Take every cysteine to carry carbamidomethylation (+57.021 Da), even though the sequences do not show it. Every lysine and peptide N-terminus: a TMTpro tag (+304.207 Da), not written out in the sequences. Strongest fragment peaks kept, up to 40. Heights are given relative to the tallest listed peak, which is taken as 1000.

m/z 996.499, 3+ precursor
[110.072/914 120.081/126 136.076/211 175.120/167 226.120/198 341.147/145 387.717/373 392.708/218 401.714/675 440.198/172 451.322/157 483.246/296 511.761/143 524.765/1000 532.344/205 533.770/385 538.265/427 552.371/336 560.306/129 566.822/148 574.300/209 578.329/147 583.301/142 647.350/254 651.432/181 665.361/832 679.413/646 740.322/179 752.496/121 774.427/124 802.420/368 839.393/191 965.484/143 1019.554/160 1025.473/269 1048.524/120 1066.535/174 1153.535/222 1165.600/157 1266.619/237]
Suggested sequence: SWSHYTVPAGMTVIQWVSDFSER (prob. 0.99)
Modifications: only the fixed ones
Formula: C130[13C]7H200N32[15N]2O39S
Monoisotopic mass: 2986.4608 Da
Explained intensity: 74%
Bonds covered: 13 of 22
From protein: Cytoplasmic dynein 1 heavy chain 1 (Dync1h1, Q9JHU4)
Residues: 4461-4483
Neutral mass: 2986.475 Da
Stretches of unproven order: S1-W2, P8-V13, S18-D19, F20-E22
Interpreted peaks:
[110.072/914[imm H] 120.081/126[imm F] 136.076/211[imm Y] 175.120/167[y1+] 226.120/198[internal PAG] 341.147/145[?] 387.717/373[?] 392.708/218[b4-H2O++] 401.714/675[b4++] 440.198/172[?] 451.322/157[?] 483.246/296[b5++] 511.761/143[?] 524.765/1000[b6-H2O++] 532.344/205[?] 533.770/385[b6++] 538.265/427[y4+] 552.371/336[?] 560.306/129[?] 566.822/148[?] 574.300/209[b7-H2O++] 578.329/147[b2+] 583.301/142[b7++] 647.350/254[b3-H2O+] 651.432/181[?] 665.361/832[b3+] 679.413/646[?] 740.322/179[y6+] 752.496/121[?] 774.427/124[a4+] 802.420/368[b4+] 839.393/191[y7+] 965.484/143[b5+] 1019.554/160[?] 1025.473/269[y8+] 1048.524/120[b6-H2O+] 1066.535/174[b6+] 1153.535/222[y9+] 1165.600/157[b7+] 1266.619/237[y10+]]

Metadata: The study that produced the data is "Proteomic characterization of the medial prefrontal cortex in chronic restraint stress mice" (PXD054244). Sample origin: Mus musculus. Recorded for this sample: material: medial prefrontal cortex. The sample was digested using trypsin. Measurements were performed with Orbitrap Fusion Lumos as the instrument.